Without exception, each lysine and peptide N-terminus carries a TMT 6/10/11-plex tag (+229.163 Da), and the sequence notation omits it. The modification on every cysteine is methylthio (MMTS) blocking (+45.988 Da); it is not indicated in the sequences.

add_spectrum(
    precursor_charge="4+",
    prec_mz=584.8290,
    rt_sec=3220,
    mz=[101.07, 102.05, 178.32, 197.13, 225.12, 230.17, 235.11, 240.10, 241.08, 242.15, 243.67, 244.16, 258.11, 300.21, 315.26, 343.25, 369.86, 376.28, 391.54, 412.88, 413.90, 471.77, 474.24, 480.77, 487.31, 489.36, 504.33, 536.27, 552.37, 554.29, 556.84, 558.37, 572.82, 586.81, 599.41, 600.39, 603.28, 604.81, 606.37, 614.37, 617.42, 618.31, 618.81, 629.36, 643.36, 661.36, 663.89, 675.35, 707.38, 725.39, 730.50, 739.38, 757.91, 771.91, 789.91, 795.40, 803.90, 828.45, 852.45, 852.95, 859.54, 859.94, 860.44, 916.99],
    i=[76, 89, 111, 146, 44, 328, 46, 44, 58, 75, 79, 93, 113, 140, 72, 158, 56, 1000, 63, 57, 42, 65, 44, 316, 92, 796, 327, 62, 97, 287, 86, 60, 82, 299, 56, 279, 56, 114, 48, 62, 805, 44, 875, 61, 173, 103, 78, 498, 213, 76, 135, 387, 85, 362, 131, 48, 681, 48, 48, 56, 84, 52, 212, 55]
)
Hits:
1. DEEKM[Oxidation]ELQEIQLK (confidence 50%)
2. DEEKM[Oxidation]EIQEIQLK (confidence 50%)
Mass alone cannot separate the I and L versions.
Annotated peaks (top candidate): 101.07 immonium Q, 102.05 immonium E, 230.17 tag ion, 240.10 internal-QE-H2O, 242.15 internal-LQ, 258.11 internal-QE, 376.28 y1, 471.77 b4-H2O++, 474.24 b2, 480.77 b4++, 487.31 internal-EK, 489.36 y2, 554.29 b5++, 599.41 y3-H2O, 600.39 y3-NH3, 603.28 b3, 617.42 y3, 618.81 b6++, 675.35 b7++, 730.50 y4, 739.38 b8++, 795.40 b9-NH3++, 803.90 b9++, 859.54 y5, 860.44 b10++

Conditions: Sample: Mus musculus. Sample conditions: strain: C57BL/6J; material: quadriceps muscle; extract: TiO2 phosphopeptide enrichment (acetyl-lysine flow-through); sex: female; mixed groups: young, aged, aged + Corylin, pooled reference. Protease used: trypsin. Measured on Orbitrap Fusion Lumos.